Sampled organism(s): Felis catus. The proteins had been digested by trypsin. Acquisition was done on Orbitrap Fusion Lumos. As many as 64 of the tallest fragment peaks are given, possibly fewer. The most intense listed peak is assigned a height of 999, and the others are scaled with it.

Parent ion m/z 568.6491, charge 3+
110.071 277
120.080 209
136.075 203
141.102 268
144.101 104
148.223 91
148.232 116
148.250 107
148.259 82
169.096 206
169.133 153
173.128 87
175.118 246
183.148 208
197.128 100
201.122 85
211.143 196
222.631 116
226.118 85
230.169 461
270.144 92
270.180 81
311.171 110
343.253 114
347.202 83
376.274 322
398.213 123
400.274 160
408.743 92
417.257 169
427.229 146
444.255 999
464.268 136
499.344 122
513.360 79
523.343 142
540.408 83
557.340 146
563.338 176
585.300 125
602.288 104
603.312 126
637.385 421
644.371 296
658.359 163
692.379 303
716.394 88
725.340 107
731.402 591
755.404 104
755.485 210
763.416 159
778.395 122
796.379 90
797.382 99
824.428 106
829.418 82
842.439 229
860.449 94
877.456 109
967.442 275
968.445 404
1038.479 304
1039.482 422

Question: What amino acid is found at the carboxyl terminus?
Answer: R (arginine).

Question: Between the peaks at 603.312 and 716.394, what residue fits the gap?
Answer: Observed difference: 113.082. Matching residue: leucine or isoleucine (L/I). Residue mass: 113.084.

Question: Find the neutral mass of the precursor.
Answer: 1702.925 Da. Working: subtract the proton mass 1.00728 from the m/z, then multiply by 3.

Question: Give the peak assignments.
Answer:
* 175.118 = y1 +R
* 347.202 = y3 +AT
* 444.255 = y4 +P
* 222.631 = y4^2+
* 557.340 = y5 +L
* 644.371 = y6 +S
* 731.402 = y7 +S
* 603.312 = b6
* 716.394 = b7 +L
* 860.449 = b9 +GS
* 427.229 = y4-NH3
* 585.300 = b6-H2O
* 755.404 = b8-H2O
* 842.439 = b9-H2O
* 270.144 = internal PAT
* 120.080 = Imm-F

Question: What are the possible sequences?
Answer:
* TPIGSFLGSLSSLPATR (prob. 99%)

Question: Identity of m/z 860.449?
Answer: mz=860.449; ion=b9; description=the first 9 residues (TPIGSFLGS), charge 1+

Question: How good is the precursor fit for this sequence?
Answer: The mass error is +0.1 ppm, as the calculated m/z is 568.6491.